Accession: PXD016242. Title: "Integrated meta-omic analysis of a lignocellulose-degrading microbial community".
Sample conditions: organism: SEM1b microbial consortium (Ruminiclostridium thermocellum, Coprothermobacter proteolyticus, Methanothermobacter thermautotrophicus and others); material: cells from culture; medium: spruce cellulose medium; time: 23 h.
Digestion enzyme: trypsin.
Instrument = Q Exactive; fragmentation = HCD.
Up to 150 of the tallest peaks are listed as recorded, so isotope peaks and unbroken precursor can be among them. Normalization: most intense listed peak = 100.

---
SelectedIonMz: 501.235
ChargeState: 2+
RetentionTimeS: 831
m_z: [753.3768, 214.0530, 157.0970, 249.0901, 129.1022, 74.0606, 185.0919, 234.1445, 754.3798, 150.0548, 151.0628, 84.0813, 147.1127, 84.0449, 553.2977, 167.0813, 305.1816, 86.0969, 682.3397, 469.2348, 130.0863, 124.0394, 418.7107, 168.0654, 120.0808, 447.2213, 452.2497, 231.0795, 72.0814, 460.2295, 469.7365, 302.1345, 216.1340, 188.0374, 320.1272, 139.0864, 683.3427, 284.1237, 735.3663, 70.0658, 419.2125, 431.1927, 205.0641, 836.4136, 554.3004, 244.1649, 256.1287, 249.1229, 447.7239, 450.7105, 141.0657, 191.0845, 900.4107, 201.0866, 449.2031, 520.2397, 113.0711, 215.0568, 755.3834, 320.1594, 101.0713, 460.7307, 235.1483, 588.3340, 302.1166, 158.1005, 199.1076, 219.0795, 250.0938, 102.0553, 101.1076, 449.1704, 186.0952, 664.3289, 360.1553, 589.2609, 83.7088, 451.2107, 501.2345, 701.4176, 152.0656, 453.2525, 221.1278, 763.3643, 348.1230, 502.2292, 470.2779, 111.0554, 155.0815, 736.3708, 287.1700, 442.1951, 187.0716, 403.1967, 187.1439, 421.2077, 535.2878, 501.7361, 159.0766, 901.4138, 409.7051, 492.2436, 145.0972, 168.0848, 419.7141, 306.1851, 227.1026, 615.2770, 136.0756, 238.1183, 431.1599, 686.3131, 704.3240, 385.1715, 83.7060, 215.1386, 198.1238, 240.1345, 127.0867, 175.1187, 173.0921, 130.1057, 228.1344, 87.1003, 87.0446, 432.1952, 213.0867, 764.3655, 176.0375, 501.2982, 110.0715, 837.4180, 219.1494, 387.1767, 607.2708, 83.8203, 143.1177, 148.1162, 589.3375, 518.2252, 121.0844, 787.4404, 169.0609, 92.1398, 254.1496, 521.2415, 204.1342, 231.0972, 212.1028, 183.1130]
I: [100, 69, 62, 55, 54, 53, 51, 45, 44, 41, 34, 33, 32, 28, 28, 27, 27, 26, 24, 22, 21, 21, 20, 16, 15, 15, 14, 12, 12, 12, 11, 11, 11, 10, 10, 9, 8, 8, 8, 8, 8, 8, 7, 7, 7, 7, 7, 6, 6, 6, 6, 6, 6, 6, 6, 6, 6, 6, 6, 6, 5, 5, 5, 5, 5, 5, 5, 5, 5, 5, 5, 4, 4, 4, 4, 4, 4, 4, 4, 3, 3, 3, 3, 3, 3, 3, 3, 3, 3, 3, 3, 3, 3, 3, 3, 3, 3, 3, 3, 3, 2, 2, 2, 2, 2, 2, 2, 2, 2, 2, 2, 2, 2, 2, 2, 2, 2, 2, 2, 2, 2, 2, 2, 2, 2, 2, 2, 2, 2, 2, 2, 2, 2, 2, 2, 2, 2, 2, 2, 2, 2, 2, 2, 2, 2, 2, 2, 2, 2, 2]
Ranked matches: {"TM[Oxidation]AETFASK": "99%"}
Calculated mass: 1000.4535 Da | Share of listed intensity explained: 60% | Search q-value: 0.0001 | Order taken from the database: none
Matched peaks:
a1 74.0606
imm. E-H2O 84.0449
imm. K-NH3 84.0813
imm. K 101.1076
imm. E 102.0553
imm. F 120.0808
imm. F iso1 121.0844
y1-H2O 129.1022
y1-NH3 130.0863
y1-H2O iso1 130.1057
y1 147.1127
y1 iso1 148.1162
b2-CH4SO 185.0919
b2-CH4SO iso1 186.0952
y2-H2O 216.1340
b2-H2O 231.0795
y2 234.1445
y2 iso1 235.1483
b2 249.0901
b2 iso1 250.0938
b3-CH4SO 256.1287
internal-AET-H2O 284.1237
y3-H2O 287.1700
b3-H2O 302.1166
internal-AET 302.1345
y3 305.1816
y3 iso1 306.1851
b3 320.1272
internal-TFA 320.1594
internal-M[Oxidation]AE 348.1230
b4-CH4SO 385.1715
y8-CH4SO++ 418.7107
y8-CH4SO++ iso1 419.2125
y8-CH4SO++ iso2 419.7141
b4-H2O 431.1599
y8-NH3++ 442.1951
b4 449.1704
internal-AETF 449.2031
y8++ 450.7105
y8++ iso1 451.2107
y4 452.2497
y4 iso1 453.2525
parent-CH4SO++ 469.2348
parent-CH4SO++ iso1 469.7365
parent++ 501.2345
parent++ iso1 501.7361
y5-H2O 535.2878
y5 553.2977
y5 iso1 554.3004
y6-H2O 664.3289
y6 682.3397
y6 iso1 683.3427
b7-CH4SO 704.3240
y7-H2O 735.3663
y7-H2O iso1 736.3708
y7 753.3768
y7 iso1 754.3798
y7 iso2 755.3834
y8-CH4SO 836.4136
y8-CH4SO iso1 837.4180
y8 900.4107
y8 iso1 901.4138